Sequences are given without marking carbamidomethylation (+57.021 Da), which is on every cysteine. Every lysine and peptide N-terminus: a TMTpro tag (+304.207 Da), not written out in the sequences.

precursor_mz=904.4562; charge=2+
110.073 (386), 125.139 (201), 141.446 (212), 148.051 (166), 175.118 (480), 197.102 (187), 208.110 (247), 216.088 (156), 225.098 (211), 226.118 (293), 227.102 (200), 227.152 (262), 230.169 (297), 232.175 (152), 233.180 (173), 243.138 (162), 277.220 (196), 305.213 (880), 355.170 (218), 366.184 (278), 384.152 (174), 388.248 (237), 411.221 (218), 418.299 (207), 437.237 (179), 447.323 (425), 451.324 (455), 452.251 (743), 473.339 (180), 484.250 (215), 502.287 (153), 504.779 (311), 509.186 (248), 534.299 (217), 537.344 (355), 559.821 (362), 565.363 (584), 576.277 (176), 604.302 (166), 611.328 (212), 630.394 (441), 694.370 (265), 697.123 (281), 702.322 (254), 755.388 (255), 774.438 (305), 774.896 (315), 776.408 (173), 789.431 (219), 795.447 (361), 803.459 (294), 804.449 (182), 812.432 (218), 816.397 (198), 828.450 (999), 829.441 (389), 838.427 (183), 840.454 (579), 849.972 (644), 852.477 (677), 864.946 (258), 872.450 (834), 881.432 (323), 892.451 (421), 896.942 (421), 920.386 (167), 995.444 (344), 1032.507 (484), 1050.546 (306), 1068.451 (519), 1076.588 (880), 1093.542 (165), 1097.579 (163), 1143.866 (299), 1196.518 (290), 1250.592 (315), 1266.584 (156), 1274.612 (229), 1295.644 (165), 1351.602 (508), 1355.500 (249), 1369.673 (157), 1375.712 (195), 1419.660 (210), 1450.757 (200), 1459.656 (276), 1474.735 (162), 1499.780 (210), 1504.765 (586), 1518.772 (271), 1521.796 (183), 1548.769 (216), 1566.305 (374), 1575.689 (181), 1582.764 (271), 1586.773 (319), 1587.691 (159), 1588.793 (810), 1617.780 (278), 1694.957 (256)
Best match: M(+15.99)IEM(+15.99)DGTENK (strong, 90%)
Formula: C62[13C]14H128N14[15N]4O27S2; Theoretical neutral mass: 1806.8989 Da; Explained intensity: 17%; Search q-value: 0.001; Protein match: Alpha-enolase (ENO1, P06733); Organism: Homo sapiens; Measured neutral mass: 1806.898 Da; Residues whose order the peaks leave open: I2-E3, T7-E8
Assignments: 451.32 y_1, 565.36 y_2, 795.45 y_4, 852.48 y_5, 484.25 y_6++, 452.25 b_1, 694.37 b_3, 1050.55 y_7-CH4SO, 995.44 b_6-H2O, 537.34 a_2, 305.21 intact tag

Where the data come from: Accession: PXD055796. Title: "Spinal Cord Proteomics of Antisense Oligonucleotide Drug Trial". Source species: Homo sapiens. The sample: run type: fraction series; material: spinal cord tissue; extract: high-pH reversed-phase peptide fraction; fraction: 49. enzyme=trypsin. How were the spectra acquired? On Orbitrap Astral, using HCD.